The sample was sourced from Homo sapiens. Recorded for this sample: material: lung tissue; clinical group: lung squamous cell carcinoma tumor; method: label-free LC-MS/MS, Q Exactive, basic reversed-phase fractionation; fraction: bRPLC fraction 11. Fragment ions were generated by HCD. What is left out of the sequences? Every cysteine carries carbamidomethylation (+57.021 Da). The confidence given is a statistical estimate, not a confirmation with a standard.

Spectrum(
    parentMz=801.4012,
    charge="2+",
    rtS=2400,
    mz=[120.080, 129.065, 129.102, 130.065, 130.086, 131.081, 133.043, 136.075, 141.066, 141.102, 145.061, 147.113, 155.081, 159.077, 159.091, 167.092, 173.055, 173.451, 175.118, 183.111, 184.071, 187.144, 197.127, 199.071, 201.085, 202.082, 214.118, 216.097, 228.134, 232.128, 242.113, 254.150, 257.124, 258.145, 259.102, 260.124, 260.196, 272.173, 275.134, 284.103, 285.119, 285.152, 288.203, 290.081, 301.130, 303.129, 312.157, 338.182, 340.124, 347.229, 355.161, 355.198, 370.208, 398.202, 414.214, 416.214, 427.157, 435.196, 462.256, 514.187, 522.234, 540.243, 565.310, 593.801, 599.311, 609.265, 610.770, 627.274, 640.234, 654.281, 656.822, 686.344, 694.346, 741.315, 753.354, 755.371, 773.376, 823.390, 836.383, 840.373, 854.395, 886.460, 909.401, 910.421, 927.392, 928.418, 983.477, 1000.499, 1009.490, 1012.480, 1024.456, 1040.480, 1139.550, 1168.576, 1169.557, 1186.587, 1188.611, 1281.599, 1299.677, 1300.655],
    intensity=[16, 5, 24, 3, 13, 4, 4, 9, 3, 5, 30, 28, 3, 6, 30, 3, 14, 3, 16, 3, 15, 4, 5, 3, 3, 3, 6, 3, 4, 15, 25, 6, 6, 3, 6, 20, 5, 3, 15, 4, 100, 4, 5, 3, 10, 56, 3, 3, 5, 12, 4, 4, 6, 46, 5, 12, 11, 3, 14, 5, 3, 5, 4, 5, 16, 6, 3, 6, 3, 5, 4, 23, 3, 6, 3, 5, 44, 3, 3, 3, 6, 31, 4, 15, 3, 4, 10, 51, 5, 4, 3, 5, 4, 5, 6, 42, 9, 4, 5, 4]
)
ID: [+43.0058]-TGTLWNLSSHDSIK (99%)
Modifications: carbamylation on the N-terminus | Elemental formula: C69H108N20O24 | Monoisotopic mass: 1600.7845 Da | Precursor error: +2.1 ppm | Matched intensity: 66% | From protein: Catenin delta-1 (CTNND1, O60716) | Residues: 473-486 | Taxon: Homo sapiens | Neutral mass: 1600.788 Da | Residues whose order the peaks leave open: none
Explained peaks: b3-H2O 285.119; b3 303.129; y9 1000.499; b4-H2O 398.202; y7 773.376; y10 1186.587; y8 886.460; imm(W) 159.091; b1 145.061; y1 147.113; y1-H2O 129.102; y6 686.344; y5 599.311; a3 275.134; b2-H2O 184.071; y4 462.256; y1-NH3 130.086; y3 347.229; b4 416.214; int(SSHD) 427.157; y9-NH3 983.477; int(WN) 301.130; int(GT) 159.077; y10-NH3 1169.557; y10²⁺ 593.801; y2 260.196; y11 1299.677; y10-H2O 1168.576; y7-H2O 755.371; int(LWN) 414.214; int(SHD) 340.124; int(GT-CO) 131.081; int(NL) 228.134; int(GT-H2O) 141.066; b2 202.082